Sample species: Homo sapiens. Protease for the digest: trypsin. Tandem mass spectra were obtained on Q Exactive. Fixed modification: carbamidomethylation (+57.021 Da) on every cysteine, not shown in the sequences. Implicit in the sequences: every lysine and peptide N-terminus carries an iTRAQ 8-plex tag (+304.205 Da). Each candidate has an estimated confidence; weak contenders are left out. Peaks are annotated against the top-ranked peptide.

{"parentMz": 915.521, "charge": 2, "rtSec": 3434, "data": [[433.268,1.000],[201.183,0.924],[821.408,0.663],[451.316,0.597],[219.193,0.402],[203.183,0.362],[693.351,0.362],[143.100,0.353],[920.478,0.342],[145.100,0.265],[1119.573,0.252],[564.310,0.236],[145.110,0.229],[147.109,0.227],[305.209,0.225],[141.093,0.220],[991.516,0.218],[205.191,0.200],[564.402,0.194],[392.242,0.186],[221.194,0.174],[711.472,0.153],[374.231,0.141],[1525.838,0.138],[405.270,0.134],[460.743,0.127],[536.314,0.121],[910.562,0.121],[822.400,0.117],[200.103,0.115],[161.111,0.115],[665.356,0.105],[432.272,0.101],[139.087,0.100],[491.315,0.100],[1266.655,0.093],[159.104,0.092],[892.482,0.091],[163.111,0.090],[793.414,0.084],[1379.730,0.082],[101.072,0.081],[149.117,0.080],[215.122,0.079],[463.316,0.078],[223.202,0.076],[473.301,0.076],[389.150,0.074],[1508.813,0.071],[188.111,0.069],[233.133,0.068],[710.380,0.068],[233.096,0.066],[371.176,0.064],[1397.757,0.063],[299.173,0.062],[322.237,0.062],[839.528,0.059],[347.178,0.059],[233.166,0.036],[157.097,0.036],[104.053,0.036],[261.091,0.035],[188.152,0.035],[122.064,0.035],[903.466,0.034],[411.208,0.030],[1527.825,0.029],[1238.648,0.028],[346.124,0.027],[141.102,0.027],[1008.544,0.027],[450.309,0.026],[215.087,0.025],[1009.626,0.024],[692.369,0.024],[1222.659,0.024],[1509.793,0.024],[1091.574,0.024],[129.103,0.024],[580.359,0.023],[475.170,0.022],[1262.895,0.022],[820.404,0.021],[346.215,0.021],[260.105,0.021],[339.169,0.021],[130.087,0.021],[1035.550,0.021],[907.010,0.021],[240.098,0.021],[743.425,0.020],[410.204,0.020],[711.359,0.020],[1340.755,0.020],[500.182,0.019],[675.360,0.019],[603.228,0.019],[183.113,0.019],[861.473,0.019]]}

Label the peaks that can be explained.
451.316 = y1, 564.402 = y2, 711.472 = y3, 839.528 = y4, 910.562 = y5, 1009.626 = y6, 1397.757 = y9, 433.268 = b1, 564.310 = b2, 693.351 = b3, 821.408 = b4, 920.478 = b5, 991.516 = b6, 1119.573 = b7, 1266.655 = b8, 1379.730 = b9, 405.270 = a1, 536.314 = a2, 665.356 = a3, 793.414 = a4, 892.482 = a5, 1091.574 = a7, 1238.648 = a8, 907.010 = parent-NH3++, 200.103 = int(AQ), 233.096 = int(ME-CO), 261.091 = int(ME), 299.173 = int(QVA), 389.150 = int(MEQ), 101.072 = Imm-Q, 104.053 = Imm-M

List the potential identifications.
QMEQVAQFLK
Probability correct: 99%

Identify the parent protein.
Transgelin (TAGLN, Q01995), residues 90 to 99.

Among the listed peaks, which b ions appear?
b1, b2, b3, b4, b5, b6, b7, b8 and b9.